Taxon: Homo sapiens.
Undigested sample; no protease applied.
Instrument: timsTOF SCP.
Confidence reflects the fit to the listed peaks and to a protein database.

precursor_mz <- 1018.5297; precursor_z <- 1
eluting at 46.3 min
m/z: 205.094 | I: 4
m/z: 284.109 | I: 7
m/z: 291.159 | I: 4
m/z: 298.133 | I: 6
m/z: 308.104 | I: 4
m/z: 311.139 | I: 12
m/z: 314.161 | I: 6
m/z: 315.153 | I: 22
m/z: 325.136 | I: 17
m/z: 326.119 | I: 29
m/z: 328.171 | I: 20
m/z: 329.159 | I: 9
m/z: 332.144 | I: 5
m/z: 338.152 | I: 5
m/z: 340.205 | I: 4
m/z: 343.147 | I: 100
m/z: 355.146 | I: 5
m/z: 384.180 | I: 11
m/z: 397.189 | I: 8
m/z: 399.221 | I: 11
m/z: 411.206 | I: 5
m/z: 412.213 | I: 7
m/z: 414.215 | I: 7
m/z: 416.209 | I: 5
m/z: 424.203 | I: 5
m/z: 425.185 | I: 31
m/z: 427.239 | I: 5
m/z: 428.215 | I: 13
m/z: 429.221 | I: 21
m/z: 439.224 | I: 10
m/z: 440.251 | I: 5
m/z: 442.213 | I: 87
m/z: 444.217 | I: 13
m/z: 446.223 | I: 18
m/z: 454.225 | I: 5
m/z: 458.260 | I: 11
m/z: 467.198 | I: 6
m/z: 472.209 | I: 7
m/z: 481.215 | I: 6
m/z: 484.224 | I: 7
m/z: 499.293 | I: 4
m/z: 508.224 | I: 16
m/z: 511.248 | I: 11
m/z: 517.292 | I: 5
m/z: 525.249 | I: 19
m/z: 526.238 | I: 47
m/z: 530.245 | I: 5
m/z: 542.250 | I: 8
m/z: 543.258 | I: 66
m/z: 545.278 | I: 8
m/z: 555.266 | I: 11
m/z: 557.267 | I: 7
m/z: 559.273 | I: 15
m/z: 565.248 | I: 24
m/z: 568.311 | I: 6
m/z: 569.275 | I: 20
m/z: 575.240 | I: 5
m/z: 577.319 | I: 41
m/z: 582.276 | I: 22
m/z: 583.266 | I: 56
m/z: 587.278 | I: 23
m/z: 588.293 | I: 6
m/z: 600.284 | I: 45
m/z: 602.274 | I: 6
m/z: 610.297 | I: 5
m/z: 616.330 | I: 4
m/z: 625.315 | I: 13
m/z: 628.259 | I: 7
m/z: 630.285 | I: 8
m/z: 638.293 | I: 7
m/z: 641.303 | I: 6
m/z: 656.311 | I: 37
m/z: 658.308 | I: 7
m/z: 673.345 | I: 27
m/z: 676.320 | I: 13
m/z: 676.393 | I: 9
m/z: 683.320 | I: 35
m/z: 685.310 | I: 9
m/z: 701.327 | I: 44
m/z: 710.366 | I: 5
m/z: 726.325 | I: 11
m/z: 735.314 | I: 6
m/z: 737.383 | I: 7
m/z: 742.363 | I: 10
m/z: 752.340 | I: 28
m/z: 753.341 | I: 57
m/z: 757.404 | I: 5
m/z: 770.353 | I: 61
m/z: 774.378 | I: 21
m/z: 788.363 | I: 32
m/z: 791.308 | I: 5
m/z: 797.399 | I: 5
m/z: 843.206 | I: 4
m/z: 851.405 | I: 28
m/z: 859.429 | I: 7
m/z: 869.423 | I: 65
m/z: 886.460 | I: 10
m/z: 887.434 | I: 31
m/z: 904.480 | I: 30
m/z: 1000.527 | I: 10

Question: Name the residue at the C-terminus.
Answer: That is leucine or isoleucine (L/I).

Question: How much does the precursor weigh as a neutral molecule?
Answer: Neutral mass = 1 × (m/z − 1.00728) = 1017.522 Da.

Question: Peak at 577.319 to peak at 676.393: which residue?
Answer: A residue mass of 99.068, that of valine (V), matches the observed gap of 99.074.

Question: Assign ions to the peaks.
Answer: 315.15 a(3), 328.17 PMV internal, 343.15 b(3), 414.22 a(4), 429.22 PMVT internal, 442.21 b(4), 458.26 y(5)-H2O, 525.25 b(5)-H2O, 526.24 b(5)-NH3, 543.26 b(5), 577.32 y(6), 582.28 b(6)-H2O, 583.27 b(6)-NH3, 600.28 b(6), 673.35 a(7), 676.39 y(7), 683.32 b(7)-H2O, 701.33 b(7), 770.35 b(8)-H2O, 788.36 b(8), 859.43 a(9), 869.42 b(9)-H2O, 886.46 y(9)-H2O, 887.43 b(9), 904.48 y(9), 1000.53 precursor-H2O

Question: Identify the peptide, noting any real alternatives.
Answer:
  NPMVTGTSVL: confident